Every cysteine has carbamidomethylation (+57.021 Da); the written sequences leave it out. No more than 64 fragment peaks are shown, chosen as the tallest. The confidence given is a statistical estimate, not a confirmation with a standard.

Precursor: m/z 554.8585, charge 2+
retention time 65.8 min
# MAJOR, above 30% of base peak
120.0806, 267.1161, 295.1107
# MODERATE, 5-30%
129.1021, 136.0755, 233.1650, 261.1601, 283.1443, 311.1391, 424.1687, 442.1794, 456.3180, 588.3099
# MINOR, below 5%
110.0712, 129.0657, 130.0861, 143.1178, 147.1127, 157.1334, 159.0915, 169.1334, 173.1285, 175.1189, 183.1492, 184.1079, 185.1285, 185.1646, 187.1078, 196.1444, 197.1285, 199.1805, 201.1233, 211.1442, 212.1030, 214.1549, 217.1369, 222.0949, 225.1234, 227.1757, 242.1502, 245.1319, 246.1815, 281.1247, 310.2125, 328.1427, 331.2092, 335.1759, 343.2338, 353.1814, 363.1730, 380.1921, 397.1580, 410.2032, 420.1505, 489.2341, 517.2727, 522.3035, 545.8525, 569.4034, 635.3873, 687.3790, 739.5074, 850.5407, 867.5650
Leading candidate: QLQGLIPLVK 90%
PTMs: none
Precursor mass error: +0.8 ppm
Interpreted peaks: 129.1021 y(1)-H2O; 130.0861 y(1)-NH3; 147.1127 y(1); 214.1549 a(2); 225.1234 b(2)-NH3; 242.1502 b(2); 246.1815 y(2); 353.1814 b(3)-NH3; 410.2032 b(4)-NH3; 456.3180 y(4); 522.3035 b(5)-H2O; 545.8525 p-H2O++; 569.4034 y(5); 635.3873 b(6)-H2O; 739.5074 y(7); 850.5407 y(8)-NH3; 867.5650 y(8)

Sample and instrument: Proteins were proteolysed with trypsin. The peptide ions were fragmented by HCD; the mass spectrometer was Orbitrap Exploris 480.